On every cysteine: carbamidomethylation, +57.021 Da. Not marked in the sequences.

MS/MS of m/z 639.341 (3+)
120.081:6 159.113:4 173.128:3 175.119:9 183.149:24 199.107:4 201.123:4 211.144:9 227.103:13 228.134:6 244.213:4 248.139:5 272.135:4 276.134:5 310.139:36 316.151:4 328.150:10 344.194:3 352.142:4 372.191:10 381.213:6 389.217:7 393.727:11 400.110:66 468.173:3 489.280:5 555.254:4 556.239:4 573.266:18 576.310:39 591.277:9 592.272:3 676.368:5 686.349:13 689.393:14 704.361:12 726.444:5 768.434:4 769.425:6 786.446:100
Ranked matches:
1. QFLSDIPETVPLSTVNR 0.99
Chemical formula: C85H138N22O28
Calculated mass: 1915.0051 Da
Bond coverage: 9 of 16
Protein: 3-ketoacyl-CoA thiolase, peroxisomal (ACAA1, P09110)
Protein's organism: Homo sapiens
Precursor neutral mass: 1915.001 Da
Fragment assignments: F immonium 120.08; LS-CO internal 173.13; y1 175.12; IP-CO internal 183.15; PE-CO internal 199.11; LS internal 201.12; IP internal 211.14; PE internal 227.10; a2 248.14; y2-NH3 272.14; b2 276.13; PET-H2O internal 310.14; LSD internal 316.15; PET internal 328.15; b3-NH3 372.19; b3 389.22; y7²⁺ 393.73; y4 489.28; b5-H2O 573.27; y5 576.31; b5 591.28; a6 676.37; b6-H2O 686.35; y6 689.39; b6 704.36; y7-H2O 768.43; y7-NH3 769.43; y7 786.45

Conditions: The sample is from Homo sapiens. Sample conditions: material: primary macrophages; treatment: uninfected; time: 6 h; extract: phosphopeptide enrichment (iron affinity); method: Q Exactive positive DDA top10 HCD, 110 min gradient. Ion dissociation was performed by HCD.